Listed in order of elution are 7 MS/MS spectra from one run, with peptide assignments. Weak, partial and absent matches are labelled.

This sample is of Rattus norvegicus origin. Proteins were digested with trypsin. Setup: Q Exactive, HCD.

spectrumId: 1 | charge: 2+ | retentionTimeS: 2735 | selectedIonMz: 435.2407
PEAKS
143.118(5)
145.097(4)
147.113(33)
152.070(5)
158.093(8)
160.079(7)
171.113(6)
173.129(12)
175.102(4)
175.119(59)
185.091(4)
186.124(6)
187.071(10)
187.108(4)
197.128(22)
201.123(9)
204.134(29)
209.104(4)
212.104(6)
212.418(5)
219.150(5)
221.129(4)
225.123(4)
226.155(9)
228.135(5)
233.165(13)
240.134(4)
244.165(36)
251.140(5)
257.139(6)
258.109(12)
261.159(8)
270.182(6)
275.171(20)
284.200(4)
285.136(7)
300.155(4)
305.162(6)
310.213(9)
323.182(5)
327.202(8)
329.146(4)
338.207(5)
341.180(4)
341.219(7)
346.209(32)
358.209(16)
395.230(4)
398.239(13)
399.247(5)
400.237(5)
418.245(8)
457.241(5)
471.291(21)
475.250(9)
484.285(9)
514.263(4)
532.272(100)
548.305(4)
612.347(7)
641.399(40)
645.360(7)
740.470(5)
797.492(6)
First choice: [Glu->pyro-Glu]-ELIGEAAGK (75%)
Identified fragments: 532.272: y6, 147.113: y1, 346.209: y4, 204.134: y2, 197.128: a2, 275.171: y3, 258.109: int(GEA), 475.250: y5, 310.213: a3, 645.360: y7, 186.124: y2-H2O, 323.182: y7^2, 338.207: b3, 457.241: y5-H2O, 514.263: y6-H2O, 329.146: int(GEAA), 225.123: b2, 187.108: y2-NH3, 300.155: int(IGE), 395.230: b4

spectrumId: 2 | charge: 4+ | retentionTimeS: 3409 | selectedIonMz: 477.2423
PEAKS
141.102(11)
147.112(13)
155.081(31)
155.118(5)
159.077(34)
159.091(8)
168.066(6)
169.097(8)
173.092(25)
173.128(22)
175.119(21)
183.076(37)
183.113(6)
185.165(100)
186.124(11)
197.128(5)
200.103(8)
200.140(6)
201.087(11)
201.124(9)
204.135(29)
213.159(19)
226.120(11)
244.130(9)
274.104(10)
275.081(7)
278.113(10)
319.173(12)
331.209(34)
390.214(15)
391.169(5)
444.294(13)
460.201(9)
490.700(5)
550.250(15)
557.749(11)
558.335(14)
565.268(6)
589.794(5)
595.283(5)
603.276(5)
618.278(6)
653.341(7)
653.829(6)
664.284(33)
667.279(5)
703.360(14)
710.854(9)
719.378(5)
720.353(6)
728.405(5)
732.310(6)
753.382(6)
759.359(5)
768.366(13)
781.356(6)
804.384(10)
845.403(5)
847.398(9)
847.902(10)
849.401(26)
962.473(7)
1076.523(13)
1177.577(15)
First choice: VLSADDKTNIK[Carbamidomethyl]NC[Carbamidomethyl]WGK (90%)
Modifications: carbamidomethylation on K11 and carbamidomethylation on C13; Monoisotopic mass: 1904.9414 Da; Share of listed intensity explained: 55%; Backbone bonds with an ion: 13 of 15
Identified fragments: 185.165: a2, 159.077: int(SA), 664.284: y5, 204.135: y2, 849.401: y6, 173.128: int(LS-CO), 213.159: b2, 390.214: y3, 1177.577: y9, 550.250: y4, 1076.523: y8, 147.112: y1, 768.366: y12^2, 186.124: y2-H2O, 847.902: y14^2 13C, 274.104: int(SAD), 710.854: y11^2, 244.130: int(DK), 847.398: y14^2, 460.201: int(DDKT), 201.124: int(LS), 159.091: immonium W, 275.081: int(NC[Carbamidomethyl]), 653.341: y10^2, 962.473: y7, 565.268: y14^3, 183.113: int(LS-H2O), 759.359: y12-H2O^2

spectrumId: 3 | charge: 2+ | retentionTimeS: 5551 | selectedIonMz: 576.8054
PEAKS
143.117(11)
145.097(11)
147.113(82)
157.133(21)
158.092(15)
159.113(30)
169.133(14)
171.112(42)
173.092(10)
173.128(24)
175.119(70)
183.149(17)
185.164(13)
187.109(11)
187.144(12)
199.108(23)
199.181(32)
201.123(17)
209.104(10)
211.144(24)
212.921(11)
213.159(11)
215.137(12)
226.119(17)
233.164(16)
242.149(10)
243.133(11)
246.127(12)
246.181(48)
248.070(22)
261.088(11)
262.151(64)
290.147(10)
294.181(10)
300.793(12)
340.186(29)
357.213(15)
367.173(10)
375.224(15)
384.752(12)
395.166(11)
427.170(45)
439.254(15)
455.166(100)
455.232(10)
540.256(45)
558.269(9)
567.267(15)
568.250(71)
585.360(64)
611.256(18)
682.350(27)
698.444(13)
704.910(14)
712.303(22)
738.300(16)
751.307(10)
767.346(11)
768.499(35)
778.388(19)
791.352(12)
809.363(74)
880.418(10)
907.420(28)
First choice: YD[Dehydrated]GHLPIEVK (85%)
Modifications: dehydration on D2; Monoisotopic mass: 1151.5975 Da; Share of listed intensity explained: 37%; Backbone bonds with an ion: 6 of 9
Identified fragments: 455.166: b4, 147.113: y1, 568.250: b5, 585.360: y5, 246.181: y2, 540.256: a5, 427.170: a4, 340.186: int(PIE), 778.388: b7, 439.254: int(PIEV), 357.213: y3-H2O, 375.224: y3, 698.444: y6, 261.088: b2

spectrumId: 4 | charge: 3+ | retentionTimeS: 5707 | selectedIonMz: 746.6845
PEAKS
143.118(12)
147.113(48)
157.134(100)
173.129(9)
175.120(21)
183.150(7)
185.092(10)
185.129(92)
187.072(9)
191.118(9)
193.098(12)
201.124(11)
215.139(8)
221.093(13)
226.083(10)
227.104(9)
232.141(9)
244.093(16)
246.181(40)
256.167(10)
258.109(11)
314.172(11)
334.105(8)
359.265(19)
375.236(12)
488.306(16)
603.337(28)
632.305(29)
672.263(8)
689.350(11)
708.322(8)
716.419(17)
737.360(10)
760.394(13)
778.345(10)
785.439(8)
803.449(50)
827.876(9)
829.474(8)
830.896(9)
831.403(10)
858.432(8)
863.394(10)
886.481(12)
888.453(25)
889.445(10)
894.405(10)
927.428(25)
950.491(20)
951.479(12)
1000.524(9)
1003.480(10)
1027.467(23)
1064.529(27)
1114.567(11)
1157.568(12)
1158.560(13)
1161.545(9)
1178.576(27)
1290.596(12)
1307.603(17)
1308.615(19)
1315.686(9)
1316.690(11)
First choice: LAAEGAAVAAC[Carbamidomethyl]DLDGAAAQDTVR with a sodium ion in place of a proton (+21.982 Da); the site is not settled (90%)
Identified fragments: 157.134: a2, 185.129: b2, 888.453: y9, 927.428: y19^2, 1027.467: y21^2, 175.120: y1, 244.093: int(DGA), 760.394: y7, 375.236: y3, 689.350: y6, 258.109: int(AEG), 256.167: b3, 1003.480: y10, 863.394: y17^2, 778.345: y15^2, 827.876: y16^2

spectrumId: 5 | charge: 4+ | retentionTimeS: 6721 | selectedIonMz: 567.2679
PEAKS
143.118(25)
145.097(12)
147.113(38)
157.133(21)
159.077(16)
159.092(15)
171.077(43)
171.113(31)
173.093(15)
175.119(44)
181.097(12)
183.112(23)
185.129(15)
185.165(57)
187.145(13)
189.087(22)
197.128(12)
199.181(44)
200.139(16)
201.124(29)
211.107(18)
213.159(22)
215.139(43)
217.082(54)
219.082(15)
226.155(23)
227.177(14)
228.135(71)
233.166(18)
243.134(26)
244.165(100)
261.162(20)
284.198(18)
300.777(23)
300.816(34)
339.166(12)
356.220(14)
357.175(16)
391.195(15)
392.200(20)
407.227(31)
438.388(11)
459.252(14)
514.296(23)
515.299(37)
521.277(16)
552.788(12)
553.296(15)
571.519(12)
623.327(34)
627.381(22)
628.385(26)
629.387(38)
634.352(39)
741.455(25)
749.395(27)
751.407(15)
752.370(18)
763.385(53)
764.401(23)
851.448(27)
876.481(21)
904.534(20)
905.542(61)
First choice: TDMPYHFHC[Carbamidomethyl]SLLELNYPK picked at isotope +1 (90%)
Modifications: carbamidomethylation on C9; Monoisotopic mass: 2264.0394 Da; Share of listed intensity explained: 28%; Backbone bonds with an ion: 8 of 17
Identified fragments: 244.165: y2, 217.082: b2, 763.385: y6, 634.352: y5, 147.113: y1, 407.227: y3, 226.155: y2-H2O, 189.087: a2, 876.481: y7, 752.370: y12-NH3^2, 521.277: y4, 357.175: int(ELN), 391.195: int(LNY), 356.220: int(LLE), 339.166: int(ELN-H2O)

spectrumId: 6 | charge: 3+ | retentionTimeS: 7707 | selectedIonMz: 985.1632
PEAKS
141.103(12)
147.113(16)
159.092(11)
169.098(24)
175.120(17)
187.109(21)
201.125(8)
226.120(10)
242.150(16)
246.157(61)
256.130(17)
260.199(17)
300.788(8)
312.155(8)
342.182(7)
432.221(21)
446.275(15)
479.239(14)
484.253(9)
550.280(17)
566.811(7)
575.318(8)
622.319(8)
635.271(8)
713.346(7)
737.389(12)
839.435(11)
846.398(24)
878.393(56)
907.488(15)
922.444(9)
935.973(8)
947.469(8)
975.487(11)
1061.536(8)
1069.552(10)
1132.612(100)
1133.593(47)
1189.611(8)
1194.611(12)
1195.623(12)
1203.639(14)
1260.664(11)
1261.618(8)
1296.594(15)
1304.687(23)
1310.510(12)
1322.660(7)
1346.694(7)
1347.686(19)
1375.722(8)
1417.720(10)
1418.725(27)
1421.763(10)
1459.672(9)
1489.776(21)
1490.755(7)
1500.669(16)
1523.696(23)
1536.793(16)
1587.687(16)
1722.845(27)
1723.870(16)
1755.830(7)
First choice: IQNQDFTVDLSTNTATAPQGLSFTVQR picked at isotope +1 (85%)
Modifications: none; Monoisotopic mass: 2951.4625 Da; Share of listed intensity explained: 23%; Backbone bonds with an ion: 10 of 26
Identified fragments: 1132.612: y10, 1304.687: y12, 175.120: y1, 242.150: b2, 907.488: y8, 1203.639: y11, 737.389: y6, 484.253: b4, 1459.672: b13-NH3, 1375.722: y13, 1261.618: b11, 566.811: y10^2

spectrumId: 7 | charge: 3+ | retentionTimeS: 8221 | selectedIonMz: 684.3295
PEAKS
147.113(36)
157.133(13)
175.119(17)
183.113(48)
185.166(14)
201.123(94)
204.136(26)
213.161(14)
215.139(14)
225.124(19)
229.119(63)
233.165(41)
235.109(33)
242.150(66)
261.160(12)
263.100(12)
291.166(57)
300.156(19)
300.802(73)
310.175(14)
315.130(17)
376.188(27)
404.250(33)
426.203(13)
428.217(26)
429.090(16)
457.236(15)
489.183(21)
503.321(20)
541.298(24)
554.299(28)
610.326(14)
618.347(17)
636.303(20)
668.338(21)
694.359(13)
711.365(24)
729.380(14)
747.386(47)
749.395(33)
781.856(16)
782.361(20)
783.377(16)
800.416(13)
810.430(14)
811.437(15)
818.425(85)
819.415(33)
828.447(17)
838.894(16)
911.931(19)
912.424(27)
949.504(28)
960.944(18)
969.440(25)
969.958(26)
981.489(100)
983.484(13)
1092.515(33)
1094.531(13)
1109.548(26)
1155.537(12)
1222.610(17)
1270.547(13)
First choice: LDFLSALEEVIDNPFYK with a calcium ion in place of two protons (+37.947 Da) (unlocalised) (90%)
Identified fragments: 201.123: a2, 229.119: b2, 147.113: y1, 554.299: y4, 376.188: b3, 969.440: y16^2, 668.338: y5, 782.361: y13^2 13C, 911.931: y15^2, 960.944: y16-NH3^2, 783.377: y6, 781.856: y13^2, 457.236: y3, 310.175: y2, 1155.537: b10